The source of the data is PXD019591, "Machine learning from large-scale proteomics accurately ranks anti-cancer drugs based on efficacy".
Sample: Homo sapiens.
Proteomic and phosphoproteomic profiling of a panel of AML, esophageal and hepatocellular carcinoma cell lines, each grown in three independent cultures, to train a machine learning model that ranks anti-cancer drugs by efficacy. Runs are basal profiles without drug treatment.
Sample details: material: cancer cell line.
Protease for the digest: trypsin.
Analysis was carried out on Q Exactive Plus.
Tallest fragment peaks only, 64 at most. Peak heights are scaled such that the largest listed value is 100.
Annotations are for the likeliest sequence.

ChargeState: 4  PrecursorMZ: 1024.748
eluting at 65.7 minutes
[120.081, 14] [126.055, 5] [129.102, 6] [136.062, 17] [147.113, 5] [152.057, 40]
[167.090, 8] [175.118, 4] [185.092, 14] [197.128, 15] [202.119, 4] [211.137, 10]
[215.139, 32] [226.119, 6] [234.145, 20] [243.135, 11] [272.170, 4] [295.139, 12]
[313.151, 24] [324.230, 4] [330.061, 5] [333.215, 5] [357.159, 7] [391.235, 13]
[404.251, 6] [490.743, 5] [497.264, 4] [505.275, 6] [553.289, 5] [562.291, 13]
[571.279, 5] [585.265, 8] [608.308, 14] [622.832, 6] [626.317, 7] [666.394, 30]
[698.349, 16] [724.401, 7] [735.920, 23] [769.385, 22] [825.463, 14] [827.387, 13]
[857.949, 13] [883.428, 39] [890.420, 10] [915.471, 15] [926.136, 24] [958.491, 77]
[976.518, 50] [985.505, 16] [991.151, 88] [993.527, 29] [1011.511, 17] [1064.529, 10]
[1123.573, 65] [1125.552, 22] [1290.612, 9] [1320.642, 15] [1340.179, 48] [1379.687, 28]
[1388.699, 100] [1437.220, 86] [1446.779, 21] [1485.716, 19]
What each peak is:
y1 +K 147.11
y2 +S 234.15
y3 +V 333.22
y4 +A 404.25
y12^2+ 622.83
y14^2+ +LI 735.92
y16^2+ +ED 857.95
y17^2+ +D 915.47
y27^3+ 991.15
b2 +EL 243.14
b6 626.32
b9 +SGG 827.39
b11 +LA 1011.51
b12 +N 1125.55
y1-18 129.10
y25-98^2+ 1340.18
y26-98^2+ 1388.70
y27-98^2+ 1437.22
b6-18 608.31
a2 215.14
PS internal 185.09
PV internal 197.13
PSQ-18 internal 295.14
PSQ internal 313.15
PPPV internal 391.24
PPPVN internal 505.28
Call: ELPSQASGGLANPPPVNLEDS[Phospho]LDEDLIRNPASSVEAVSK, probability 0.90
Formula: C171H280N47O67P | Explained intensity: 48% | Bond coverage: 13 of 38 | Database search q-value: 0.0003 | Source protein: Ubinuclein-1 (UBN1, Q9NPG3) | Species: Homo sapiens | Residues whose order the peaks leave open: E1-L2, P3-A6, S7-G9, L10-A11, P13-L22, E24-D25, R28-E35